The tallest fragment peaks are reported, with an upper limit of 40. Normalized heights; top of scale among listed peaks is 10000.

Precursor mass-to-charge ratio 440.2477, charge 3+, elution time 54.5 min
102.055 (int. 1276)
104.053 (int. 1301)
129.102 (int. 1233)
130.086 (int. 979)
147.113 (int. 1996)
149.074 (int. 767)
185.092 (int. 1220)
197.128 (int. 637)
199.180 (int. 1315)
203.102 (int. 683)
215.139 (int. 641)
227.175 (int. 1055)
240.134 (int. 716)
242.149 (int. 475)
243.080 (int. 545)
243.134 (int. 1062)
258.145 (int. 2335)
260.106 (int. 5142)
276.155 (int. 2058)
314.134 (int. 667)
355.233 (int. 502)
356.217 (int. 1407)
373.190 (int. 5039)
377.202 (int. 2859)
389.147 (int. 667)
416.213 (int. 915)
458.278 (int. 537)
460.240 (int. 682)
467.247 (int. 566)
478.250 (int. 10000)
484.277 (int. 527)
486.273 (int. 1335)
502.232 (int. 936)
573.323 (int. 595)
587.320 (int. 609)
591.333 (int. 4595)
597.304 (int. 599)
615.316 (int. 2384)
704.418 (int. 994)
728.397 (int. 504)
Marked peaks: {"Imm-E": 102.055, "Imm-M": 104.053, "y1-H2O": 129.102, "y1-NH3": 130.086, "y1": 147.113, "internal TT-H2O": 185.092, "internal IT-H2O": 197.128, "internal LL-CO": 199.180, "internal TT": 203.102, "internal IT": 215.139, "internal LL": 227.175, "internal QL": 242.149, "b2-NH3": 243.080, "internal LE": 243.134, "y2-H2O": 258.145, "b2": 260.106, "y2": 276.155, "internal QLL": 355.233, "internal LLE": 356.217, "b3": 373.190, "y3": 377.202, "a4": 458.278, "y4-H2O": 460.240, "y4": 478.250, "internal QLLE": 484.277, "b4": 486.273, "y5-H2O": 573.323, "a5": 587.320, "y5": 591.333, "b5-H2O": 597.304, "b5": 615.316, "y6": 704.418, "b6": 728.397}
Call: MQLLEIITTEK (99%)
Mods: none
Molecular formula: C58H103N13O19S
Monoisotopic mass: 1317.7214 Da
Intensity explained: 92%
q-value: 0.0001
From protein: Trifunctional enzyme subunit alpha, mitochondrial (HADHA, P40939)
Neutral mass: 1317.721 Da

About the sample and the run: Material from Homo sapiens was analysed. Sample conditions: material: right atrium biopsy; clinical group: mitral valve regurgitation; fraction: 4. Cleavage enzyme: trypsin. Mass spectrometer: Q Exactive. Fragmentation method: HCD.